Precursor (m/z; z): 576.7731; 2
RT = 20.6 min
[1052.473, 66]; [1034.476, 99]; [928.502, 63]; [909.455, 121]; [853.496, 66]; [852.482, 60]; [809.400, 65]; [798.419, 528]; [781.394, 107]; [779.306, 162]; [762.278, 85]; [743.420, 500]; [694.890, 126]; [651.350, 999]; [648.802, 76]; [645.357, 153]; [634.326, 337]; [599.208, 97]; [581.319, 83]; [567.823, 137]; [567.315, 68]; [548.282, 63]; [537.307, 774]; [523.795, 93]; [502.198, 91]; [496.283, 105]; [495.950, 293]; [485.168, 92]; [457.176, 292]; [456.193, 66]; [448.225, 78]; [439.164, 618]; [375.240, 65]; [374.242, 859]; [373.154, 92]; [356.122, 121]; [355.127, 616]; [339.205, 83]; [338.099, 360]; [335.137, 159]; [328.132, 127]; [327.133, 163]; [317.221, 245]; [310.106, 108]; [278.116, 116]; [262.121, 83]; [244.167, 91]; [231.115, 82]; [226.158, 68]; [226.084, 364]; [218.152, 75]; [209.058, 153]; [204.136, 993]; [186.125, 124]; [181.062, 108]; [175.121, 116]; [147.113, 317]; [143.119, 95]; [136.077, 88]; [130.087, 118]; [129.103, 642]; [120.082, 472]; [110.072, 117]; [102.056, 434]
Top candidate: (pyro)-ENEFNYGLGK [fair, 75%]
Observed mass: 1151.532 Da
Interpreted peaks:
  651.350 y6
  204.136 y2
  374.242 y4
  537.307 y5
  129.103 y1-H2O
  355.127 b3
  798.419 y7
  120.082 imm F
  102.056 imm E
  226.084 b2
  338.099 b3-NH3
  634.326 y6-NH3
  147.113 y1
  317.221 y3
  327.133 a3
  779.306 b6
  335.137 internal-NYG
  209.058 b2-NH3
  186.125 y2-H2O
  909.455 y8-H2O
  130.087 y1-NH3
  278.116 internal-NY
  781.394 y7-NH3
  599.208 b5-NH3
  485.168 b4-NH3
  502.198 b4
  136.077 imm Y
  762.278 b6-NH3
  262.121 internal-FN
  448.225 internal-NYGL

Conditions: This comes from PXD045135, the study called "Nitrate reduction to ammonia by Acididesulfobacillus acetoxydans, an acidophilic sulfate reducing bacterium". organism=Acididesulfobacillus acetoxydans. Sample conditions: strain: DSM 29876; material: cells; medium: anoxic basal medium with glycerol and yeast extract; time: mid-exponential phase; treatment: sulfate as electron acceptor (20 mM sulfate). Proteins were proteolysed with trypsin. Measured on Orbitrap Exploris 480 (HCD).